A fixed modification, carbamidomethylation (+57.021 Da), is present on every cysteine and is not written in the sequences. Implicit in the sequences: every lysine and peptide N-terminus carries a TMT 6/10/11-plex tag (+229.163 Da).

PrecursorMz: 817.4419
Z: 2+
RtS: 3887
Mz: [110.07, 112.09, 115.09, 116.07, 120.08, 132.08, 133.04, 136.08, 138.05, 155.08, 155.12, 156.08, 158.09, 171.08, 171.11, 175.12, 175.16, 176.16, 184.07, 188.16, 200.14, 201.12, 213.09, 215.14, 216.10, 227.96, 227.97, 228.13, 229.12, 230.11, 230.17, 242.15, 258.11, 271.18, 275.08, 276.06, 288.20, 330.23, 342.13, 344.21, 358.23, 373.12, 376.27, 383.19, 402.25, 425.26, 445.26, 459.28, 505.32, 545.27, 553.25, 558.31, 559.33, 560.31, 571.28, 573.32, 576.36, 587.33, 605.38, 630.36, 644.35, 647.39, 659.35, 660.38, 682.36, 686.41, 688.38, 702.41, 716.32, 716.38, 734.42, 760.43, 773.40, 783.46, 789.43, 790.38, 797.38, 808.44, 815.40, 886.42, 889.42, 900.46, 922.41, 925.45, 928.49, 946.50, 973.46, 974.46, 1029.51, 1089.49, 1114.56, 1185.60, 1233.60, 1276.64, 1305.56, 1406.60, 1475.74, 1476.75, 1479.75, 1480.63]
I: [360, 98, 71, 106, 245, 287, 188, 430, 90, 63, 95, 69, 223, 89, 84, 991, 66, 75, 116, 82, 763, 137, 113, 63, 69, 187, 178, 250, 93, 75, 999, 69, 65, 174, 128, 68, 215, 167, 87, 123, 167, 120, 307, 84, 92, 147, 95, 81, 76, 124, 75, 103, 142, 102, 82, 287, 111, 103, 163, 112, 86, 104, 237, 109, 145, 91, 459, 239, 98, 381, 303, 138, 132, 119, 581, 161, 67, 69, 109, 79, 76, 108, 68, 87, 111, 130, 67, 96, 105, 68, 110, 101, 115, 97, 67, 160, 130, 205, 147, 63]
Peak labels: y(1)+ 175.12 | y(2)+ 288.20 | y(5)+ 605.38 | y(6)+ 734.42 | y(8)+ 946.50 | y(11)+ 1276.64 | b(1)+ 358.23 | b(2)+ 459.28 | b(3)+ 587.33 | b(4)+ 688.38 | b(6)+ 900.46 | b(7)+ 1029.51 | b(9)+ 1233.60 | y(1)-NH3+ 158.09 | y(2)-NH3+ 271.18 | y(8)-H2O+ 928.49 | a(1)+ 330.23 | p-H2O++ 808.44 | internal PDE 342.13 | imm. R-NH3 112.09 | imm. F 120.08 | tag ion 230.17
Candidate: QTQTPDEFGLLR - very high
Modified residues: only the fixed ones | Chemical formula: C69[13C]4H117N18[15N]O23 | Explained intensity: 32% | Cleavages seen: 9 of 11 | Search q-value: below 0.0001 | Protein: Kinesin-like protein (neb, Q7JMZ1) | Location: 891-902 | Species: Drosophila melanogaster | Order not fixed by the main ion series: P5-D6, F8-G9

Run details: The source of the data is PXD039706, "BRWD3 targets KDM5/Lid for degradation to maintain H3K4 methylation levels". Sampled organism(s): Drosophila melanogaster. The study asks how the Cul4-DDB1 substrate receptor BRWD3 controls H3K4 methylation in Drosophila. Anti-HA immunoprecipitates from embryos expressing BRWD3-HA and from Oregon-R control embryos (three biological replicates each) were TMT-labelled, pooled and analysed together to find BRWD3 interactors. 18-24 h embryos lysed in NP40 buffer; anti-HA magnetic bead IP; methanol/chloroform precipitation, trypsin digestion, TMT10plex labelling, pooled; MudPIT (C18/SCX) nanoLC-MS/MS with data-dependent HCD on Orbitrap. Sample conditions: material: embryos; time: 18-24 h after egg laying; extract: anti-HA immunoprecipitation; mixed conditions: BRWD3-HA IP and Oregon-R control IP, 3 replicates each. Cleavage enzyme: trypsin. Instrument: Orbitrap Fusion, HCD.